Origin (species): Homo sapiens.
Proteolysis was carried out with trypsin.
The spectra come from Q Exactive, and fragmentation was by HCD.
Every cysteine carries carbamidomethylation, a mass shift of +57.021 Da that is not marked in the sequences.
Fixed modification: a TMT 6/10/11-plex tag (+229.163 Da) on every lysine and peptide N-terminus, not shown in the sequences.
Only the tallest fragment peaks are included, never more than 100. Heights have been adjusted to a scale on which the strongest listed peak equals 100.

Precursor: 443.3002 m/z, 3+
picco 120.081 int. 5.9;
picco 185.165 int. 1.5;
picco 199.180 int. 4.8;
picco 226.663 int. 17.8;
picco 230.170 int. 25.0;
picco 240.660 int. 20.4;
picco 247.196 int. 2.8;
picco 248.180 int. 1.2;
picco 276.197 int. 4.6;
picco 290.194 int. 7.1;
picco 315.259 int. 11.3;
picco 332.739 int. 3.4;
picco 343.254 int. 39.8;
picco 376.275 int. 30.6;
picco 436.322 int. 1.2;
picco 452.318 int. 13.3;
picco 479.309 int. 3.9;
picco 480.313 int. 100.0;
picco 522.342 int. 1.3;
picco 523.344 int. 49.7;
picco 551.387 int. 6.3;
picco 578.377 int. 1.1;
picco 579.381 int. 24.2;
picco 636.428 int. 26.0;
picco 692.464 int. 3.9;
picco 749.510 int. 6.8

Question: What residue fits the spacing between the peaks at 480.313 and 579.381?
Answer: The spacing of 99.068 matches valine (V), whose residue mass is 99.068.

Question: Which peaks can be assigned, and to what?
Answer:
  376.275 y1 +K
  523.344 y2 +F
  636.428 y3 +L
  749.510 y4 +L
  343.254 b1 +L
  480.313 b2 +H
  240.660 b2 2+
  579.381 b3 +V
  290.194 b3 2+
  692.464 b4 +L
  315.259 a1
  452.318 a2
  551.387 a3
  120.081 imm(F)
  230.170 cleaved tag

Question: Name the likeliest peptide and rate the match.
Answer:
1) LHVLLFK (prob. 0.99)

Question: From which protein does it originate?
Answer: Caveolae-associated protein 3 (CAVIN3, Q969G5), residues 122 to 128.